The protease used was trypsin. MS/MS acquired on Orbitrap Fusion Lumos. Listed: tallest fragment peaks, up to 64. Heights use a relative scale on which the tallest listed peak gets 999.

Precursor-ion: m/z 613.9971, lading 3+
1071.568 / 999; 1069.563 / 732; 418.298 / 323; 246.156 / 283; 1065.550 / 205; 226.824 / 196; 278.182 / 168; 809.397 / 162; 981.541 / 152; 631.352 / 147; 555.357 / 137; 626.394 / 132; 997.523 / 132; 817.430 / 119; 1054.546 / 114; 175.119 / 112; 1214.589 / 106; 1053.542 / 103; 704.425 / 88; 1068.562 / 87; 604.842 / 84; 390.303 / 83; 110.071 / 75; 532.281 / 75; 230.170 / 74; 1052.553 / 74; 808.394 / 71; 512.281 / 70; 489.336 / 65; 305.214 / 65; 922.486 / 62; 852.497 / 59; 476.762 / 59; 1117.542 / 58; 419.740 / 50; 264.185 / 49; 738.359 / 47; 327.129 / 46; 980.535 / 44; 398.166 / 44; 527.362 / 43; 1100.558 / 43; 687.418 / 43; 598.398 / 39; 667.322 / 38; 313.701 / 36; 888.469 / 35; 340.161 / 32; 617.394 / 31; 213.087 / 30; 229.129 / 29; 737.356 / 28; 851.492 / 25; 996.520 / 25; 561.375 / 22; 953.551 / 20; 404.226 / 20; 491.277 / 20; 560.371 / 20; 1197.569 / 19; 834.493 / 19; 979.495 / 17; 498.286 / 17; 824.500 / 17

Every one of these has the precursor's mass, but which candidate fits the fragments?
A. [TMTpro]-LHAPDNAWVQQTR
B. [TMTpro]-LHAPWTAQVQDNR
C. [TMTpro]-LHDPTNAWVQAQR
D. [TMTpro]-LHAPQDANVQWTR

Candidate A. Matched ions (b and y): 16 for A, 8 for B, 4 for C and 9 for D.

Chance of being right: 99%
Matched peaks:
m/z 175.119: y1
m/z 404.226: y3
m/z 532.281: y4
m/z 631.352: y5
m/z 817.430: y6
m/z 888.469: y7
m/z 1117.542: y9
m/z 1214.589: y10
m/z 418.298: b1
m/z 555.357: b2
m/z 278.182: b2++
m/z 626.394: b3
m/z 313.701: b3++
m/z 419.740: b5++
m/z 476.762: b6++
m/z 512.281: b7++
m/z 1197.569: y10-NH3
m/z 390.303: a1
m/z 527.362: a2
m/z 598.398: a3
m/z 327.129: int PDN
m/z 398.166: int APDN
m/z 110.071: imm. H
m/z 305.214: tag ion
Probably mixed in: [TMTpro]-LAAGSFEAR [z=2] - y2 246.156, b2 489.336, b3 560.371, b4 617.394, b5 704.425, y7 737.356, y8 808.394, b6 851.492, b7 980.535